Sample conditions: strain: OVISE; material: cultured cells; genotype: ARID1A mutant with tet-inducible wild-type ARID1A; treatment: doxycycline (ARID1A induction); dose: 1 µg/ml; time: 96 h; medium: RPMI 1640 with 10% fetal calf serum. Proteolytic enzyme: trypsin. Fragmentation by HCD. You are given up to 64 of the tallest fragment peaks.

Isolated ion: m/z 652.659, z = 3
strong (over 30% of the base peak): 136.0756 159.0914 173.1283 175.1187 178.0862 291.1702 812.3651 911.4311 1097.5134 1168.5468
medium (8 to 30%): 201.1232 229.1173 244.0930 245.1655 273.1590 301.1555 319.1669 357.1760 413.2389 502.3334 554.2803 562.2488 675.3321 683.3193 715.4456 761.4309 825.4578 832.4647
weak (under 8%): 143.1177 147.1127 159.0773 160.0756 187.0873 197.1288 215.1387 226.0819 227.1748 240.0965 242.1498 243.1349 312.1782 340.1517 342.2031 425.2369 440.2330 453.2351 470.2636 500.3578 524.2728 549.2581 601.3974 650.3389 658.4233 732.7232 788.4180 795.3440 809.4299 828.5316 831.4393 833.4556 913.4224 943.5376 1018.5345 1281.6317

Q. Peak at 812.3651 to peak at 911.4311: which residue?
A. The distance between the peaks is 99.0660, which fits the residue mass of valine (V), 99.0684.

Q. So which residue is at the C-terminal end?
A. Arginine, symbol R.

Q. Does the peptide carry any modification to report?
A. Yes, specifically acetylation on the N-terminus.

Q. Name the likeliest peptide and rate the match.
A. [Acetyl]-YLQDLLAWVEENQHR
Match confidence: very high, 99%
Alternatives: none close

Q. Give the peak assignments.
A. immonium Y (136.0756), immonium W (159.0914), y1 (175.1187), a1 (178.0862), internal DL-CO (201.1232), internal LL (227.1748), internal DL (229.1173), internal LQ (242.1498), internal QD (244.0930), a2 (291.1702), b2-H2O (301.1555), y2 (312.1782), b2 (319.1669), internal DLL (342.2031), internal LQD (357.1760), internal DLLA (413.2389), y3 (440.2330), internal LQDL (470.2636), y8²⁺ (549.2581), y4 (554.2803), b4 (562.2488), b5 (675.3321), y5 (683.3193), b6 (788.4180), y6-NH3 (795.3440), y6 (812.3651), y7 (911.4311), y8 (1097.5134), y9 (1168.5468), y10 (1281.6317)

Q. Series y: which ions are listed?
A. y1, y2, y3, y4, y5, y6, y7, y8, y9 and y10.

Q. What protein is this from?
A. Plectin (PLEC, Q15149), residues 661 to 675.